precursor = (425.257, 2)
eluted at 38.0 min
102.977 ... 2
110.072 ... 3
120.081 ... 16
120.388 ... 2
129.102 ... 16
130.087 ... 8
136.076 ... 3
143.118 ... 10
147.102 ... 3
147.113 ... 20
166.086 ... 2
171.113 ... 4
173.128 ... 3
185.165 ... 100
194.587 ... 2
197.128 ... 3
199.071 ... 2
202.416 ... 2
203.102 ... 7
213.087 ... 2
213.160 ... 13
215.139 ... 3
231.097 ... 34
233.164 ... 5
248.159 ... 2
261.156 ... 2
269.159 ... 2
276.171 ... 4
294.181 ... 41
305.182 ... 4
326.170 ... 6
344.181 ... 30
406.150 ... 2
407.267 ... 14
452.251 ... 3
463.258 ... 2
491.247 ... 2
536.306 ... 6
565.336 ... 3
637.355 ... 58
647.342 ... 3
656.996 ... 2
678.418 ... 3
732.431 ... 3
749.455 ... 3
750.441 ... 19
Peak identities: y1 = 147.11 | y2 = 294.18 | y3 = 407.27 | y4 = 536.31 | y5 = 637.36 | y6 = 750.44 | b2 = 213.16 | y1-H2O = 129.10 | y1-NH3 = 130.09 | y2-H2O = 276.17 | y6-H2O = 732.43 | a2 = 185.17 | internal-IT-H2O = 197.13 | internal-TE-CO = 203.10 | internal-TE-H2O = 213.09 | internal-IT = 215.14 | internal-TE = 231.10 | internal-ITE-H2O = 326.17 | internal-ITE = 344.18 | internal-TELF = 491.25 | F immonium = 120.08
Top candidate: VITELFK - 0.98
Monoisotopic mass: 848.5008 Da
Bonds covered: 6 of 6
Precursor neutral mass: 848.499 Da
Stretches of unproven order: none

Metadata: Proteins were proteolysed with trypsin. For these measurements the instrument was Q Exactive HF and fragmentation was done by HCD.